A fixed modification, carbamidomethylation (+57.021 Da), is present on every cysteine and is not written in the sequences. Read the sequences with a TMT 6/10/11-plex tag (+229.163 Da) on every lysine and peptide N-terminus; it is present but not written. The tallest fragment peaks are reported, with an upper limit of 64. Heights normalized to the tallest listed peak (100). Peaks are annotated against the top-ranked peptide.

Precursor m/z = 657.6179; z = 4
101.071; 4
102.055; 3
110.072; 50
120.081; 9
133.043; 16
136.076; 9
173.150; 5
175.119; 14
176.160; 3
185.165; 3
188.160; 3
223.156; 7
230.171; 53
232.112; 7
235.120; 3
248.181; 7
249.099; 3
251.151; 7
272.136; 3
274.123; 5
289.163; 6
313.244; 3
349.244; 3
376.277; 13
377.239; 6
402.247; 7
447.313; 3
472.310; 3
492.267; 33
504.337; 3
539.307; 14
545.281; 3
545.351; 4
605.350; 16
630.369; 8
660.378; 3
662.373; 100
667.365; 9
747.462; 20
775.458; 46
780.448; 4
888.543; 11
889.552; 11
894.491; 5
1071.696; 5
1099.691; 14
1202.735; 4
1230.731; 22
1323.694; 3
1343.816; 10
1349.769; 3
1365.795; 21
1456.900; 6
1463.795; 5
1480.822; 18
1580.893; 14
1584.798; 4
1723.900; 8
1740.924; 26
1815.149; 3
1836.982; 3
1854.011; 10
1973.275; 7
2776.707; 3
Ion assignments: {"y1": 175.119, "y2": 289.163, "y3": 402.247, "y4": 539.307, "y5": 667.365, "y6": 780.448, "y7": 894.491, "y9": 1365.795, "y10": 1480.822, "b1": 377.239, "b2": 492.267, "b3": 605.350, "b4": 662.373, "b5": 775.458, "b6": 888.543, "y2-17": 272.136, "y10-17": 1463.795, "a1": 349.244, "a5": 747.462, "internal HI-28": 223.156, "internal HI": 251.151, "internal IC": 274.123, "internal NK": 472.310, "Imm-Q": 101.071, "Imm-H": 110.072, "Imm-F": 120.081, "Imm-C(cam)": 133.043, "whole tag": 230.171, "b6 iso1": 889.552}
Proposed peptide: FDLGIICVDNKNIQHINR, confident
Mods: only the fixed ones
Chemical formula: C110[13C]8H193N31[15N]2O32S
Calculated monoisotopic mass: 2626.4419 Da
Error: +0.2 ppm
Explained intensity: 69%
Cleavages seen: 15 of 17
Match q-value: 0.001
Neutral mass: 2626.442 Da
Residues whose order the peaks leave open: C7-V8, N10-K11

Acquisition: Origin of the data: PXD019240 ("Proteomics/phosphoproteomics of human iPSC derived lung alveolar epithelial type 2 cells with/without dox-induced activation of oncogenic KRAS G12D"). organism=Homo sapiens. Experimental condition: strain: iPSC line with NKX2-1 GFP and SFTPC tdTomato reporters; material: iPSC-derived alveolar epithelial type 2 cells; genotype: doxycycline-inducible KRAS G12D in AAVS1; extract: whole proteome; tmt mix: doxycycline vs vehicle. Proteolytic enzyme: trypsin. Run on Q Exactive HF-X. These are deconvoluted peaks, so an ion of higher charge, the precursor included, can appear at its 1+ m/z.